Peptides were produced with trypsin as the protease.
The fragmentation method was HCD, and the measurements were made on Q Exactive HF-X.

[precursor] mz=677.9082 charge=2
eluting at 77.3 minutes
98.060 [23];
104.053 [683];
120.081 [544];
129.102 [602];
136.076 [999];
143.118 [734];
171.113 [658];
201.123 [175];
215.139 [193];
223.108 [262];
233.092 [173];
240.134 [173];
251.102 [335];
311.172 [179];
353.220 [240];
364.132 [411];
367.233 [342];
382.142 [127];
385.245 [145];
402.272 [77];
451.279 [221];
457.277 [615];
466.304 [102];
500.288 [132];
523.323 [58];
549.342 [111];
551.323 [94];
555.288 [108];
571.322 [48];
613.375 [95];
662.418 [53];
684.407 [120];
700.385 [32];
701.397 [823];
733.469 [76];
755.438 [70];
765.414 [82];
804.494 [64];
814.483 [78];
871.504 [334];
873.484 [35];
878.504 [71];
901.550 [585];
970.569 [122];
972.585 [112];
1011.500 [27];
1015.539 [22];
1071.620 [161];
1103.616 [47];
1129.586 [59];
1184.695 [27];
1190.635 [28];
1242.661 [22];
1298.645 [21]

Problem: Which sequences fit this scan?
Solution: AVITVGIPFPNVK
Match confidence: 0.99
Lower-ranked matches: none

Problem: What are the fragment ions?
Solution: {"F immonium": 120.081, "y1-H2O": 129.102, "a2": 143.118, "b2": 171.113, "internal TV": 201.123, "internal IT": 215.139, "internal PNV": 311.172, "b4-H2O": 367.233, "b4": 385.245, "y4": 457.277, "b5-H2O": 466.304, "b6-H2O": 523.323, "y6": 701.397, "y7": 814.483, "y8": 871.504, "y9": 970.569, "y10": 1071.620, "y11": 1184.695}

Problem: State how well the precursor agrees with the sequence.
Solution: A theoretical m/z of 677.9083 puts the error at -0.1 ppm.

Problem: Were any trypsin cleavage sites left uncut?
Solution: It has none.